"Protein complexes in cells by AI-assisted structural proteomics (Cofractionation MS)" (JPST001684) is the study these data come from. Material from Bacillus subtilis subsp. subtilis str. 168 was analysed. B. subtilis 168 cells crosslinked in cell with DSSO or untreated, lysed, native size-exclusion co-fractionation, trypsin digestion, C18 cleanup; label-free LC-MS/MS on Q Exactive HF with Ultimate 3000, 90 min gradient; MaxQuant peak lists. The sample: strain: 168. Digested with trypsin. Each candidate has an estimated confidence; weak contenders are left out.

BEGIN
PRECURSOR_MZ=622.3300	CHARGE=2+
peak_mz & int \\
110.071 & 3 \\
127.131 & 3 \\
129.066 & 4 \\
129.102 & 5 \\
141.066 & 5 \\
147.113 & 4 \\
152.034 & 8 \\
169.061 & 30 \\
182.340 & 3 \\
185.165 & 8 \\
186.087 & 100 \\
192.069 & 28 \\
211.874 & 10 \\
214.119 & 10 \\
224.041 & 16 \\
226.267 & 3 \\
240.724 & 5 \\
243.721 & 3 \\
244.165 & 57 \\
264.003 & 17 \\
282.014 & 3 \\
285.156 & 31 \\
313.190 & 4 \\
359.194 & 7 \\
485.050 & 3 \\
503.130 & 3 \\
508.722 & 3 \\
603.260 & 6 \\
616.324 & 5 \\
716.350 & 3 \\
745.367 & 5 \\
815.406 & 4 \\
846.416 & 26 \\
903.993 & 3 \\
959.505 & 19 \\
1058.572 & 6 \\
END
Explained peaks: {"y1-H2O": 129.102, "y1": 147.113, "b2-NH3": 169.061, "b2": 186.087, "y2": 244.165, "b3": 285.156, "y3": 359.194, "y6": 616.324, "y7": 745.367, "y8": 846.416, "y9": 959.505, "y10": 1058.572}
Top candidate: GQVLTEGSIDPK
ID confidence: 99%
Modified residues: none
Formula: C53H90N14O20
Calculated monoisotopic mass: 1242.6456 Da
Explained intensity: 65%
Bonds covered: 8 of 11
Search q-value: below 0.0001
Protein: DNA-directed RNA polymerase subunit beta' (rpoC, P37871)
Order not fixed by the main ion series: G1-Q2, G7-I9